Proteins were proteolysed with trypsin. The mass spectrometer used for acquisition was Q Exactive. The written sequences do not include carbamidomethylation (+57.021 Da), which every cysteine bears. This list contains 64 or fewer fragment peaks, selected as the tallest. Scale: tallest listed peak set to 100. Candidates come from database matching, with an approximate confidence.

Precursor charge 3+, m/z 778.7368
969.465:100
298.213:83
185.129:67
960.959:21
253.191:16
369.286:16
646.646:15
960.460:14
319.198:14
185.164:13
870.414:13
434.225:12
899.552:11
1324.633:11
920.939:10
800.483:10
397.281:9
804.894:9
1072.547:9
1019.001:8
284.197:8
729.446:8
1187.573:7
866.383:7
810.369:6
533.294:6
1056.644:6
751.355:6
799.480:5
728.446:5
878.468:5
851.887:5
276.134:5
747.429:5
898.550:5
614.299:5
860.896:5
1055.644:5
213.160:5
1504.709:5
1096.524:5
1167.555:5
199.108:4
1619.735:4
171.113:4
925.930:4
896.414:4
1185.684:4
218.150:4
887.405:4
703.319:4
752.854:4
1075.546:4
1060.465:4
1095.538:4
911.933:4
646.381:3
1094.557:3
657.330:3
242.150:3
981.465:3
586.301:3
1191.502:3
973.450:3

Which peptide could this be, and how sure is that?
  IALVPTMGNLHDGHMTLVDTAK - 0.99

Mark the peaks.
171.113	int PT-CO
185.129	b_2
185.164	int LV-CO
199.108	int PT
213.160	int LV
218.150	y_2
284.197	int ALV
298.213	b_3
319.198	y_3
369.286	a_4
397.281	b_4
434.225	y_4
533.294	y_5
614.299	int PTMGNL
646.381	y_6
747.429	y_7
804.894	y_15++
870.414	y_16++
878.468	y_8
911.933	y_17-H2O++
920.939	y_17++
960.460	y_18-H2O++
960.959	y_18-NH3++
969.465	y_18++
1019.001	y_19++
1072.547	y_10
1075.546	y_20++
1094.557	b_21++
1187.573	y_11
1324.633	y_12
Likely also present: AAVEEGVVAGGGVALVR (2+, m/z 777.44): b_3 242.150, y_8 728.446, y_9 799.480, y_10 898.550